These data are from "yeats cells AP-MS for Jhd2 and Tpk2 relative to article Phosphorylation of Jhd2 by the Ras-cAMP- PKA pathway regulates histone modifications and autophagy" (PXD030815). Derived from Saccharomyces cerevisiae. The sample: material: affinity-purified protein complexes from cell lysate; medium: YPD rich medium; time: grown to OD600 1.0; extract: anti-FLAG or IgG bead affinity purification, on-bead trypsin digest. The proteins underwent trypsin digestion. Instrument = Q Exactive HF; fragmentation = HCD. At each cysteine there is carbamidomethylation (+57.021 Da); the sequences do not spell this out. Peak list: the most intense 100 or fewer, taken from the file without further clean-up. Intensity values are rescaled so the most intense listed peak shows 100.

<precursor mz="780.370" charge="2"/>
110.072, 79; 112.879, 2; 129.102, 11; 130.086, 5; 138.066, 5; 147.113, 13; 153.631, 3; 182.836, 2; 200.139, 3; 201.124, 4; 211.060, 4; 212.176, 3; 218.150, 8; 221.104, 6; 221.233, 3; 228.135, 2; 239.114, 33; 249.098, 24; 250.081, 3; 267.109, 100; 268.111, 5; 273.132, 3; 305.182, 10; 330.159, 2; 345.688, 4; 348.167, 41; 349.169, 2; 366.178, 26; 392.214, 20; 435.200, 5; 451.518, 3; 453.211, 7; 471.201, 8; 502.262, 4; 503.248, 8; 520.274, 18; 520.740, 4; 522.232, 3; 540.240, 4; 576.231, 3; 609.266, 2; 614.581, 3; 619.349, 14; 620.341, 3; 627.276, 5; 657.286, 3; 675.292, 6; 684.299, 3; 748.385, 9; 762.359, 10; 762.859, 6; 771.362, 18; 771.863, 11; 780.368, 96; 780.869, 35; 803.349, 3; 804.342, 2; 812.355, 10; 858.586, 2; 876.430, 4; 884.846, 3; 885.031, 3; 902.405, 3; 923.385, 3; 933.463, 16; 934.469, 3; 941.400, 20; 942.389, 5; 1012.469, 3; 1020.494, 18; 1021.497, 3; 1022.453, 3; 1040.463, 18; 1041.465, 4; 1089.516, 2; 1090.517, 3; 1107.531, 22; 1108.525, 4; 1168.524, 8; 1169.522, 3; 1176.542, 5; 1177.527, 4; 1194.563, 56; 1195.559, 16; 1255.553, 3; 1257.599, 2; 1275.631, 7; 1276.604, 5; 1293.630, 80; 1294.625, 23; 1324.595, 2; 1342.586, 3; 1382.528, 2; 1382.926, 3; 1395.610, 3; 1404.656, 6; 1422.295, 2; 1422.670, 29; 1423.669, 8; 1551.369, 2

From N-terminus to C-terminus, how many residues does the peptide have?
Residues: 15.

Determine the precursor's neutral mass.
Multiplying (m/z − 1.00728) by 2 gives a neutral mass of 1558.725 Da.

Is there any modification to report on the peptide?
No modifications to list.

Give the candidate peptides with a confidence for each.
- HEVSSSGQEVQSSAK | very high

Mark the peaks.
147.113	y1 +K
218.150	y2 +A
305.182	y3 +S
392.214	y4 +S
520.274	y5 +Q
619.349	y6 +V
748.385	y7 +E
933.463	y9 +GQ
1020.494	y10 +S
1107.531	y11 +S
1194.563	y12 +S
1293.630	y13 +V
1422.670	y14 +E
267.109	b2 +HE
366.178	b3 +V
453.211	b4 +S
540.240	b5 +S
627.276	b6 +S
684.299	b7 +G
812.355	b8 +Q
941.400	b9 +E
471.201	b9^2+
1040.463	b10 +V
520.740	b10^2+
1168.524	b11 +Q
1255.553	b12 +S
1342.586	b13 +S
129.102	y1-H2O
130.086	y1-NH3
200.139	y2-H2O
201.124	y2-NH3
502.262	y5-H2O
503.248	y5-NH3
1089.516	y11-H2O
1176.542	y12-H2O
1177.527	y12-NH3
1275.631	y13-H2O
1276.604	y13-NH3
1404.656	y14-H2O
249.098	b2-H2O
348.167	b3-H2O
435.200	b4-H2O
522.232	b5-H2O
609.266	b6-H2O
923.385	b9-H2O
1022.453	b10-H2O
1395.610	b14-H2O
239.114	a2
1012.469	a10
771.362	precursor-H2O^2+
780.368	precursor^2+
228.135	internal VQ
110.072	imm. H
268.111	b2 13C
349.169	b3-H2O 13C
771.863	precursor-H2O^2+ 13C
780.869	precursor^2+ 13C
934.469	y9 13C
1021.497	y10 13C
1041.465	b10 13C
1090.517	y11-H2O 13C
1108.525	y11 13C
1169.522	b11 13C
1195.559	y12 13C
1294.625	y13 13C
1423.669	y14 13C

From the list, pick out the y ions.
y1, y2, y3, y4, y5, y6, y7, y9, y10, y11, y12, y13 and y14.

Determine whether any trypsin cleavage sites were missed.
Missed sites: 0.

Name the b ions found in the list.
b2, b3, b4, b5, b6, b7, b8, b9, b10, b11, b12 and b13.

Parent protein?
Keratin, type I cytoskeletal 9 (KRT9, P35527, Homo sapiens), residues 354 to 368.